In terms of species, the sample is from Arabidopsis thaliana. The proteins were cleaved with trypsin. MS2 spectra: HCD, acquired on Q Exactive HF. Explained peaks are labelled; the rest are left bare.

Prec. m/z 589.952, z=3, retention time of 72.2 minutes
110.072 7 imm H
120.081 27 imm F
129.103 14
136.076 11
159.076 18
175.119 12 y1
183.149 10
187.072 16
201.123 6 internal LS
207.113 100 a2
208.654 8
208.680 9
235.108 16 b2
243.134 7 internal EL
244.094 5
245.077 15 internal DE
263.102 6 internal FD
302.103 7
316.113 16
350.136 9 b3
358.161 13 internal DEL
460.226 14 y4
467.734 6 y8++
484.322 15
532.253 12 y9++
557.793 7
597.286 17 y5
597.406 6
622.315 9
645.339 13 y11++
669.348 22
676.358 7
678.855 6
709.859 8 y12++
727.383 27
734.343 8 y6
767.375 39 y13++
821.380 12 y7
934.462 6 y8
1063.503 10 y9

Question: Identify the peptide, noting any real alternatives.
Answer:
- SFDELLELSHHGNNR	99%

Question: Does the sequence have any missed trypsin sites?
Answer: No.

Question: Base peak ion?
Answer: Identity of m/z 207.113: a2 - the first 2 residues (SF), charge 1+, minus CO.

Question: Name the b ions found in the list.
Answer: b2 and b3.

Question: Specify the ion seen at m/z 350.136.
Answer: mz=350.136; ion=b3; description=the first 3 residues (SFD), charge 1+